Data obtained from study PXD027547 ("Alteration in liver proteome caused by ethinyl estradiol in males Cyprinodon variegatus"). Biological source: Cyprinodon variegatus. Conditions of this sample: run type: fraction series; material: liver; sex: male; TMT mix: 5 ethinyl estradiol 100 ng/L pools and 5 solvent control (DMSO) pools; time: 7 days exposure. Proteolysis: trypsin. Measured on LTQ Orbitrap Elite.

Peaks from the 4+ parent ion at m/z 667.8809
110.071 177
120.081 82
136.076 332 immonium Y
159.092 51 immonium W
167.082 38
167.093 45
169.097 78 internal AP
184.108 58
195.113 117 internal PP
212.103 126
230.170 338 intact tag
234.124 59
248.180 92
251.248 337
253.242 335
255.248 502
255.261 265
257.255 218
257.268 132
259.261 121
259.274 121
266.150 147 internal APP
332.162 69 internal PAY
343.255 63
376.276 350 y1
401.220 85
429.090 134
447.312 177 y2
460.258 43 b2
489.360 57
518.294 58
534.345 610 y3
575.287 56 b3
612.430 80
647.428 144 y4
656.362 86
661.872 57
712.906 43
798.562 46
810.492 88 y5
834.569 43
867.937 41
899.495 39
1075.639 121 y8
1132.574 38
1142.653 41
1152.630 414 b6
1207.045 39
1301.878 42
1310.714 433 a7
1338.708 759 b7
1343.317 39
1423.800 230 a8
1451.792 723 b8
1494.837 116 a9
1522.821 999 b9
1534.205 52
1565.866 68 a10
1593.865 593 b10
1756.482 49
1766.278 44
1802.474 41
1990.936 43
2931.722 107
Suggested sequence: [+229.1629]-TEDK[+229.1629]YGWLAAPPAYISAK[+229.1629]
Estimated confidence: 0.99
Close rivals: nothing close
Modified residues: a TMT 6/10/11-plex tag on the N-terminus, a TMT 6/10/11-plex tag on K4 and a TMT 6/10/11-plex tag on K18 | Elemental formula: C117[13C]12H197N24[15N]3O33 | Calculated monoisotopic mass: 2667.4881 Da | Intensity explained: 63% | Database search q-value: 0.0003 | Neutral mass: 2667.494 Da | Stretches of unproven order: T1-E2, K4-G6, P11-A13